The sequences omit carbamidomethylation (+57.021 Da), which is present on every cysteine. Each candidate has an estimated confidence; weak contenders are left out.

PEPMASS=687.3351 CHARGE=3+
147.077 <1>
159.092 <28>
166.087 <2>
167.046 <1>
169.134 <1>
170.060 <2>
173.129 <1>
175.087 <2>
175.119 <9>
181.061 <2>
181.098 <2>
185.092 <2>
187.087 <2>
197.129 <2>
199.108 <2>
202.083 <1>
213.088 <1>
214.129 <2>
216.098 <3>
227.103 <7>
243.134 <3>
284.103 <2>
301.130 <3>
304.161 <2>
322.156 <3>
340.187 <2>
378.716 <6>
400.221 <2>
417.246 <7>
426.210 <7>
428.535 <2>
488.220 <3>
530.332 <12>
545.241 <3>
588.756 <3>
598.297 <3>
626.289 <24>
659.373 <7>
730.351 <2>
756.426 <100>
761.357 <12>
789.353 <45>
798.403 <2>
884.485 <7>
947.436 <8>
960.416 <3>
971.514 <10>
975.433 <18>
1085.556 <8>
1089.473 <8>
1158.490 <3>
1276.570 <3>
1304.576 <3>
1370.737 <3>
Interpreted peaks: 159.092: imm. W; 175.119: y1; 185.092: int(PD-CO); 199.108: int(PE-CO); 202.083: int(NS); 213.088: int(PD); 214.129: b2; 216.098: int(SQ); 227.103: int(PE); 243.134: int(EI); 301.130: int(WN); 304.161: y2; 340.187: int(PEI); 378.716: y6²⁺; 400.221: y3-NH3; 417.246: y3; 426.210: b4; 488.220: b8²⁺; 530.332: y4; 545.241: b9²⁺; 588.756: b10²⁺; 598.297: a6; 626.289: b6; 659.373: y5; 756.426: y6; 761.357: a7; 789.353: b7; 884.485: y7; 947.436: a8; 971.514: y8; 975.433: b8; 1085.556: y9; 1089.473: b9; 1158.490: b10-H2O; 1276.570: a11; 1304.576: b11
Top hit: GRPDAEYWNSQPEILER, 0.99
PTMs: none; Elemental formula: C90H134N26O30; Explained intensity: 91%; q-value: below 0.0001

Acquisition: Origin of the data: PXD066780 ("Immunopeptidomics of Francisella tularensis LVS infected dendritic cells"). Prep note: protease digestion skipped. Acquisition was done on Q Exactive.